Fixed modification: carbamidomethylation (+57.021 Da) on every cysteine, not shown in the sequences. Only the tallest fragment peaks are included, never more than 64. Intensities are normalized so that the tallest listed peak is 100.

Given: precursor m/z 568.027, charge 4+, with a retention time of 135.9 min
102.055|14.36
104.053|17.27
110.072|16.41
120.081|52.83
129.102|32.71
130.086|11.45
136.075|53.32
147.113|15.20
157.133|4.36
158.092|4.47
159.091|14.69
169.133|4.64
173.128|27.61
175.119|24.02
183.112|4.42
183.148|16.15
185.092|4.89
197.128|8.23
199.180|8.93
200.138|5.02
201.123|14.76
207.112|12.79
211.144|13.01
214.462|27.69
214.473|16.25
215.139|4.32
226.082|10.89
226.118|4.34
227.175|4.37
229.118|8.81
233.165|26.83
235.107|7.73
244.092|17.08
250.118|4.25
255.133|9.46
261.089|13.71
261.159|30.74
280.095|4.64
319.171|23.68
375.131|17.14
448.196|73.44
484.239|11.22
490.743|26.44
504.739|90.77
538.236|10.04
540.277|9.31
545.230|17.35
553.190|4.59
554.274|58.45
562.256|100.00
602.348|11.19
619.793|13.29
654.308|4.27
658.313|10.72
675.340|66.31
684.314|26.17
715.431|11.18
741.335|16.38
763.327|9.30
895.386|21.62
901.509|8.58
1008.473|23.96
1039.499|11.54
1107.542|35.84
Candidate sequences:
1. DREHIEDIVMENILNESGR (near certain)
Theoretical neutral mass: 2268.0805 Da | Share of listed intensity explained: 59% | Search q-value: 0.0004 | Observed mass: 2268.079 Da | Order not shown by the fragments: D1-H4, I5-D7, N15-E16, S17-G18
Peak identities: 102.06: immonium E; 104.05: immonium M; 110.07: immonium H; 158.09: y1-17; 175.12: y1; 199.18: internal IL-28; 201.12: internal DI-28; 226.08: internal EN-18; 227.18: internal IL; 229.12: internal DI; 244.09: internal EN; 261.09: internal ME; 319.17: y3; 375.13: internal MEN; 448.20: b7(2+); 504.74: b8(2+); 538.24: b4; 545.23: y5-17; 554.27: b9(2+); 562.26: y5; 619.79: b10(2+); 658.31: y6-17; 675.34: y6; 684.31: b11(2+); 741.34: b12(2+); 895.39: b7; 1008.47: b8; 1107.54: b9

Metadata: Sample conditions: organism: microbial mat metagenome (Epsilon- and Gammaproteobacteria); material: filamentous microbial biofilm; setting: shallow-water marine gas vent, about 3 m depth; extract: total protein, Laemmli buffer and urea, in-gel trypsin digest; method: label-free nanoLC-MS/MS, C18, Q Exactive HF, data-dependent acquisition. Peptides were produced with trypsin as the protease.